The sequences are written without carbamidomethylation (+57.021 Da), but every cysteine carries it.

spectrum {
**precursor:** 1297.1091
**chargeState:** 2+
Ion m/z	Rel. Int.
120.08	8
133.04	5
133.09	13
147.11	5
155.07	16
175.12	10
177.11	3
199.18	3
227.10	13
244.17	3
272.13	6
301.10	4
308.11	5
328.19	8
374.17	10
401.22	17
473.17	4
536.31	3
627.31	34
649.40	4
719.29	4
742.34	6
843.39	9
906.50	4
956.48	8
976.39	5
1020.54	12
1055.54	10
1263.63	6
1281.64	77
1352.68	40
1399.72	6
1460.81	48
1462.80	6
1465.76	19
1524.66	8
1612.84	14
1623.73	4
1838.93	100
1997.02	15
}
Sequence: TSTFCGTPEFLAPEVLTDTSYTR (99%)
Elemental formula: C114H173N27O40S | Theoretical neutral mass: 2592.2054 Da | Mass error: -0.7 ppm | Share of listed intensity explained: 68% | Bond coverage: 12 of 22 | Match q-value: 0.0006 | Source protein: Serine/threonine-protein kinase N1 (PKN1, Q16512) | Location: 772-794 | Precursor neutral mass: 2592.204 Da
Fragment ions: 120.08 is Imm-F; 133.04 is Imm-C(cam); 175.12 is y_1; 227.10 is int(PE); 272.13 is b_3-18; 308.11 is int(FC); 374.17 is int(PEF); 627.31 is y_5; 742.34 is y_6; 843.39 is y_7; 956.48 is y_8; 1055.54 is y_9; 1263.63 is y_11-18; 1281.64 is y_11; 1352.68 is y_12; 1465.76 is y_13; 1612.84 is y_14; 1838.93 is y_16; 1997.02 is y_18

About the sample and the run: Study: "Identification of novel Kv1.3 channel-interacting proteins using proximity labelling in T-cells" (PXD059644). Sampled organism(s): Homo sapiens. Experimental condition: strain: Jurkat clone E6-1; material: cells; medium: RPMI-1640 with 10% FBS. Protein digestion was performed with trypsin. Tandem mass spectra were obtained on Q Exactive. Charge deconvolution was applied to those fragments whose charge was readable.